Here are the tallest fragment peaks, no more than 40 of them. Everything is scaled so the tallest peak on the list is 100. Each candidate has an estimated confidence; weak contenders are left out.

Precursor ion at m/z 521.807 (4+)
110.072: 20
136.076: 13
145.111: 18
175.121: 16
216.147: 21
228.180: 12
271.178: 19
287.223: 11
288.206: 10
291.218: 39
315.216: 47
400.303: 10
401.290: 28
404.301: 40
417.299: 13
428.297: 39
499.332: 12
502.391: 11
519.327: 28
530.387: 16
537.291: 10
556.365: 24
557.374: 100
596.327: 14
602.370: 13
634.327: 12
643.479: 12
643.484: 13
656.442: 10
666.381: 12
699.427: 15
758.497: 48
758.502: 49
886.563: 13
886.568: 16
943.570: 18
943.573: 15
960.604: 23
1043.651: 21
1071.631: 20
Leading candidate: [iTRAQ4plex]-K[iTRAQ4plex]ILDQGQAGDNVGVLLR (confidence 0.99)
PTMs: an iTRAQ 4-plex tag on the N-terminus and an iTRAQ 4-plex tag on K1
Formula: C85[13C]6H158N26[15N]2O27
Share of listed intensity explained: 38%
Bonds covered: 12 of 16
Observed mass: 2083.199 Da
Stretches of unproven order: A8-N11, G13-V14
Identified fragments:
557.374: y5
758.502: b4
401.290: y3
1071.631: b7
271.178: y2-NH3
175.121: y1
530.387: b2
943.573: b6
417.299: b1
886.563: b5
643.479: b3
502.391: a2
288.206: y2
656.442: y6

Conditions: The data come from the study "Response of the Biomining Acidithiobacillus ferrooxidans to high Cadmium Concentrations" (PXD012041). Species sampled: Acidithiobacillus ferrooxidans ATCC 53993. The sample: strain: ATCC 53993; material: cells; itraq mix: control (114), adapted to 100 mM CdSO4 (115), 60 min shock in 75 mM CdSO4 (116). Digestion of the proteins employed trypsin. Note that the instrument was TripleTOF 5600.